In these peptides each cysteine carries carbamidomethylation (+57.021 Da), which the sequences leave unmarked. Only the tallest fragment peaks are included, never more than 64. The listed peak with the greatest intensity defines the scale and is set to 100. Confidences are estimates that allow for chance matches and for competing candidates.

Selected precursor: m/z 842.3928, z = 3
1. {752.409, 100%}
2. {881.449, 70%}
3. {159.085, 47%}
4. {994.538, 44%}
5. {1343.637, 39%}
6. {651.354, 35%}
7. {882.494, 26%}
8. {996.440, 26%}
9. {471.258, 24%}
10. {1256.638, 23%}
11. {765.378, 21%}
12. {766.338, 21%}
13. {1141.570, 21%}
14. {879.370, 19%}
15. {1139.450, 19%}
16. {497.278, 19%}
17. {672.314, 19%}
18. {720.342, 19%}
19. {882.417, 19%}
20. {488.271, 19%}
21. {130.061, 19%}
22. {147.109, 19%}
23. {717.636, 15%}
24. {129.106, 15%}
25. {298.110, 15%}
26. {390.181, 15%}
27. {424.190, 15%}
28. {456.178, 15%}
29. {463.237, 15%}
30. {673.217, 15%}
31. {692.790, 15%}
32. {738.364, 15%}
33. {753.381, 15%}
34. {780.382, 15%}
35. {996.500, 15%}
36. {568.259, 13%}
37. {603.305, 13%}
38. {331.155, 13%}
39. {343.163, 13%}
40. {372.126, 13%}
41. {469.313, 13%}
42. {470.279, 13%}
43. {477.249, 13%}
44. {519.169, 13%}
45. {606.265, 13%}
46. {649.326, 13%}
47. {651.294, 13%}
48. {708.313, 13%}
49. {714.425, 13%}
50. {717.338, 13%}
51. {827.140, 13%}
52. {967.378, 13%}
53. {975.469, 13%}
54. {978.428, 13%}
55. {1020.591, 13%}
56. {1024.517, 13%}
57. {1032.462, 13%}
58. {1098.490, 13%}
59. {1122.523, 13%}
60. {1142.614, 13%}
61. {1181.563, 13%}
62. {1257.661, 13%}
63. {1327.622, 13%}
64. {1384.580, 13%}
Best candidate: FDKSPYEEWSDFLETYQNVK [fairly confident]
Mods: none; Chemical formula: C117H161N25O38; Monoisotopic mass: 2524.1434 Da; Matched intensity: 41%; Cleavages seen: 9 of 19; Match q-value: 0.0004; Residues the ladder does not order: F1-Y6, Y16-K20
Labelled peaks:
- y6, 752.409
- y7, 881.449
- y8, 994.538
- y11, 1343.637
- y5, 651.354
- b8, 996.440
- y4-NH3, 471.258
- y10, 1256.638
- y12(2+), 765.378
- b12(2+), 766.338
- y9, 1141.570
- b6-H2O, 720.342
- b11(2+), 692.790
- b6, 738.364
- y4-H2O, 470.279
- b8-H2O, 978.428
- b11, 1384.580

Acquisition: Protease for the digest: trypsin.